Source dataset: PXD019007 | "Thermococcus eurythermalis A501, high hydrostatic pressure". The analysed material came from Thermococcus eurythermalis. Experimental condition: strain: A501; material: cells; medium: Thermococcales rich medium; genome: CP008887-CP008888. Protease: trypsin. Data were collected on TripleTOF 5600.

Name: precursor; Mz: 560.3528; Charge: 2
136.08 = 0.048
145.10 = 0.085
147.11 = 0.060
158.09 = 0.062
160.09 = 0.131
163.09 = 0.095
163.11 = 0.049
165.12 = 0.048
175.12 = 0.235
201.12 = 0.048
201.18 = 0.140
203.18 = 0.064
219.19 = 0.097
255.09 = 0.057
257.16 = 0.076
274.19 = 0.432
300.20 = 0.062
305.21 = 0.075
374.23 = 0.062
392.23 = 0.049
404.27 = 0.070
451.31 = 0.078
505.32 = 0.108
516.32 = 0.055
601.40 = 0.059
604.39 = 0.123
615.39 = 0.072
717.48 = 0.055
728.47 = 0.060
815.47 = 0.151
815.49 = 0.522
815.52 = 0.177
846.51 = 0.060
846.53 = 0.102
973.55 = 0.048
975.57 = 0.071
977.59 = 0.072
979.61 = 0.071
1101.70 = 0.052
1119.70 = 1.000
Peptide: (+304.21)-SLVIEVR 99%
PTMs: an iTRAQ 8-plex tag on the N-terminus; Calculated mass: 1118.6966 Da; Explained intensity: 46%; Protein: Uncharacterized protein (TEU_06740, A0A097QUA3); Protein positions: 59-65
Ion assignments:
175.12	y1
274.19	y2
516.32	y4
615.39	y5
728.47	y6
505.32	b2
604.39	b3
717.48	b4
846.53	b5
257.16	y2-NH3
1119.70	p